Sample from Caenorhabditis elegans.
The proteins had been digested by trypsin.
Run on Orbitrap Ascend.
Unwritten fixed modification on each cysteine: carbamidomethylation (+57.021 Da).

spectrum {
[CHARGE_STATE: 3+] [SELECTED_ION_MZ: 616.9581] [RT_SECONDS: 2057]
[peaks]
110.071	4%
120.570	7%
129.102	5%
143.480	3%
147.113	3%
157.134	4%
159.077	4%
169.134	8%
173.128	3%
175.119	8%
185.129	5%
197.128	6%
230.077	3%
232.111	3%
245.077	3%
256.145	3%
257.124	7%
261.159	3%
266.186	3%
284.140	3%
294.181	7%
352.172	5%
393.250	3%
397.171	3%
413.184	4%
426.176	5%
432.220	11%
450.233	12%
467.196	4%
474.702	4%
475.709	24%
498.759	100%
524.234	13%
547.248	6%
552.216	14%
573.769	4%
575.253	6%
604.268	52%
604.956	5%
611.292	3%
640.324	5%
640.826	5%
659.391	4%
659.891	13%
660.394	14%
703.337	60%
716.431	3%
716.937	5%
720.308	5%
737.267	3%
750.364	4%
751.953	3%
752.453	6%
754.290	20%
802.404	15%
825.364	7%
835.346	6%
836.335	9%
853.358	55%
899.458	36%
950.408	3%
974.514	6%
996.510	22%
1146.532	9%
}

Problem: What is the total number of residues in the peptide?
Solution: Length: 16 residues.

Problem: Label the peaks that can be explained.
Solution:
| m/z | ion |
|---|---|
| 175.12 | y1 |
| 432.22 | y3 |
| 547.25 | y4 |
| 604.27 | y5 |
| 703.34 | y6 |
| 352.17 | y6++ |
| 802.40 | y7 |
| 899.46 | y8 |
| 450.23 | y8++ |
| 996.51 | y9 |
| 498.76 | y9++ |
| 230.08 | b2 |
| 552.22 | b5 |
| 754.29 | b6 |
| 853.36 | b7 |
| 950.41 | b8 |
| 475.71 | b8++ |
| 524.23 | b9++ |
| 1146.53 | b10 |
| 573.77 | b10++ |
| 640.32 | y11-H2O++ |
| 737.27 | b6-NH3 |
| 835.35 | b7-H2O |
| 836.34 | b7-NH3 |
| 467.20 | b8-NH3++ |
| 825.36 | a7 |
| 169.13 | int VP-CO |
| 197.13 | int VP |
| 294.18 | int VPP |
| 393.25 | int VPPV |
| 110.07 | H immonium |
| 640.83 | y11-H2O++ 13C |

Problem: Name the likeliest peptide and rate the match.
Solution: NDNAHW(+15.99)VPPVVGDQER [90%]

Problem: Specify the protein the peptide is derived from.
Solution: Condensin complex subunit dpy-26 (dpy-26, G5EGE9), residues 750 to 765.

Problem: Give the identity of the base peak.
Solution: The ion y9++ gives the peak at m/z 498.759; it corresponds to the last 9 residues (PPVVGDQER), charge 2+.

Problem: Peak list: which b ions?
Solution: b2, b5, b6, b7, b8, b9 and b10.

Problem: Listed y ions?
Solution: y1, y3, y4, y5, y6, y7, y8 and y9.